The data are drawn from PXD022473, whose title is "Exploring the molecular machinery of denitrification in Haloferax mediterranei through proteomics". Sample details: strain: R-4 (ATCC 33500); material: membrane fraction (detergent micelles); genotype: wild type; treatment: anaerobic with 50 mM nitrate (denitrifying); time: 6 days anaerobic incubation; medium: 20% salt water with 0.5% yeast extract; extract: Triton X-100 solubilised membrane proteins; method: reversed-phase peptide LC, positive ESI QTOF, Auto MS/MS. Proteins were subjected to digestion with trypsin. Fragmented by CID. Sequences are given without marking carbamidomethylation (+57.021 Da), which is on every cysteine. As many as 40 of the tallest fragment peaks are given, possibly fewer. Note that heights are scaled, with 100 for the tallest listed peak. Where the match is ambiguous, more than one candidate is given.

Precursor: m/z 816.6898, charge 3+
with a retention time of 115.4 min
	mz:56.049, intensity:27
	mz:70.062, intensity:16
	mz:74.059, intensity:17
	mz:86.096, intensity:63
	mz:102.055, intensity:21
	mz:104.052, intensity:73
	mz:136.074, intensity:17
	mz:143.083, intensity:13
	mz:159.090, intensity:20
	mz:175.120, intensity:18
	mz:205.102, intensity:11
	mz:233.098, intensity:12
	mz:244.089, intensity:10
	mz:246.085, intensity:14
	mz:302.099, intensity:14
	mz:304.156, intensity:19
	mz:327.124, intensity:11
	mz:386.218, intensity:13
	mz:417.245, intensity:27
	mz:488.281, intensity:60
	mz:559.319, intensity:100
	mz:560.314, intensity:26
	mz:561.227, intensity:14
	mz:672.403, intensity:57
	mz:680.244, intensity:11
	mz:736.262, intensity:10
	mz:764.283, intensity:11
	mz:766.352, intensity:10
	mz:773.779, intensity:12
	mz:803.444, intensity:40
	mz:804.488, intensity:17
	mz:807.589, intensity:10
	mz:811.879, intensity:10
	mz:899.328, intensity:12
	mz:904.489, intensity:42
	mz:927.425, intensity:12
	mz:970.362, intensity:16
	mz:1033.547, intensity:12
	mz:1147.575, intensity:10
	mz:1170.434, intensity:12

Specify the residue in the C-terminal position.
That is arginine (R).

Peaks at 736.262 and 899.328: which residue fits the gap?
Between the peaks lies a gap of 163.066, matching tyrosine (Y), for which the residue mass is 163.063.

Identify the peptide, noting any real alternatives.
  GDEWTM[Oxidation]YAAEMNETMLAALER (prob. 98%)

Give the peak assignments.
74.06 Imm-T | 86.10 Imm-L/I | 102.06 Imm-E | 104.05 Imm-M | 136.07 Imm-Y | 143.08 int AA | 159.09 Imm-W | 175.12 y1 | 302.10 b3 | 304.16 y2 | 417.25 y3 | 488.28 y4 | 559.32 y5 | 672.40 y6 | 736.26 b6 | 766.35 y14-18^2 | 803.44 y7 | 899.33 b7 | 904.49 y8 | 970.36 b8 | 1033.55 y9 | 1147.58 y10 | 1170.43 b10

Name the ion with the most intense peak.
Identity of m/z 559.319: y5 - the last 5 residues (AALER), charge 1+.

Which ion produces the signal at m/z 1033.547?
What appears at m/z 1033.547 is y9, namely the last 9 residues (ETMLAALER), charge 1+.